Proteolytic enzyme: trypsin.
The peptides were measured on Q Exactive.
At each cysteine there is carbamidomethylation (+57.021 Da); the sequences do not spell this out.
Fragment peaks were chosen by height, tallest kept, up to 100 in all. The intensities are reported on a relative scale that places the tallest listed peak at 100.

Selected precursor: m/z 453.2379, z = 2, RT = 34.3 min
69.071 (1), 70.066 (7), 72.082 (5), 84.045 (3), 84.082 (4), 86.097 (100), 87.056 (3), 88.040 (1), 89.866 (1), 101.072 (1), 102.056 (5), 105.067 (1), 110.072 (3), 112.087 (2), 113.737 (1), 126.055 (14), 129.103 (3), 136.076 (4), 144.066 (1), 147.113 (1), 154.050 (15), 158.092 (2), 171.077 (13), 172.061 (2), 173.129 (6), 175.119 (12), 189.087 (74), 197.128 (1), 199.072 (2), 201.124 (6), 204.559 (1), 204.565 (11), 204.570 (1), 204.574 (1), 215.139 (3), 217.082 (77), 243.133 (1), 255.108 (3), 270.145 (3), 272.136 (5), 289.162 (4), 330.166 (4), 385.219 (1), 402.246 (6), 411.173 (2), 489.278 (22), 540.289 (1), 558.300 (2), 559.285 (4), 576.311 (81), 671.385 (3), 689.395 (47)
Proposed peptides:
- SEISSLNR [almost certain, 99%]
Theoretical neutral mass: 904.4614 Da | Error: -0.2 ppm | Neutral mass: 904.461 Da
Labelled peaks: 84.045 -> imm. E-H2O | 86.097 -> imm. L/I | 87.056 -> imm. N | 102.056 -> imm. E | 112.087 -> imm. R-NH3 | 158.092 -> y1-NH3 | 173.129 -> internal IS-CO | 175.119 -> y1 | 189.087 -> a2 | 199.072 -> b2-H2O | 201.124 -> internal IS | 215.139 -> internal EI-CO | 217.082 -> b2 | 243.133 -> internal EI | 272.136 -> y2-NH3 | 289.162 -> y2 | 330.166 -> b3 | 385.219 -> y3-NH3 | 402.246 -> y3 | 489.278 -> y4 | 558.300 -> y5-H2O | 559.285 -> y5-NH3 | 576.311 -> y5 | 671.385 -> y6-H2O | 689.395 -> y6